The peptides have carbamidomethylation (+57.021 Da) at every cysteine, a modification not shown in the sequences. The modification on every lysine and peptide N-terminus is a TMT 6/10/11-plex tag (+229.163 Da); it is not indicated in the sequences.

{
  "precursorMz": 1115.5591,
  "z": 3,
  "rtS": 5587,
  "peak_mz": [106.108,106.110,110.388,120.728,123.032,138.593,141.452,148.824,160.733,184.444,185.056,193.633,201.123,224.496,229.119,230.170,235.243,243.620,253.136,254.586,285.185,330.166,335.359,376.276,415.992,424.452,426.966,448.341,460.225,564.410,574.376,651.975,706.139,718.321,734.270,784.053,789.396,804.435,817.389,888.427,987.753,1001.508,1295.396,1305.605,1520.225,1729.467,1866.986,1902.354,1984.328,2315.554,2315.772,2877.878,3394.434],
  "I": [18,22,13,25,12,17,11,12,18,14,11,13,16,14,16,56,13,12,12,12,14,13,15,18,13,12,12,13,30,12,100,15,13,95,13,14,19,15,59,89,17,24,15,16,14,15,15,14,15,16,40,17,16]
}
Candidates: {"DDSGNVAIVTEVLDSDLPLDDQDDPTK": "90%"}
Precursor mass error: -0.2 ppm
Bond coverage: 8 of 26
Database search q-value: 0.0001
Protein match: Zinc finger protein pita (pita, Q95RQ8)
Protein positions: 250-276
Organism: Drosophila melanogaster
Assigned peaks: intact tag 230.170 | VTE internal 330.166 | y1 376.276 | b2 460.225 | y3 574.376 | b5 718.321 | a6 789.396 | y5 804.435 | b6 817.389 | b7 888.427 | b8 1001.508

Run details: Sample source (organism): Drosophila melanogaster. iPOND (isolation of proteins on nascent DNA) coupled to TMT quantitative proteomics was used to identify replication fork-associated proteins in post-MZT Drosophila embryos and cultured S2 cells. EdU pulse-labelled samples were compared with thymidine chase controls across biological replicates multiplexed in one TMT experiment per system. Experimental condition: material: whole embryos; time: 3-5 h after egg laying (post-MZT); extract: iPOND streptavidin pull-down of EdU-labelled nascent chromatin; multiplexed conditions: EdU pulse and thymidine chase replicates. Proteins were proteolysed with trypsin. Fragmentation was carried out by HCD.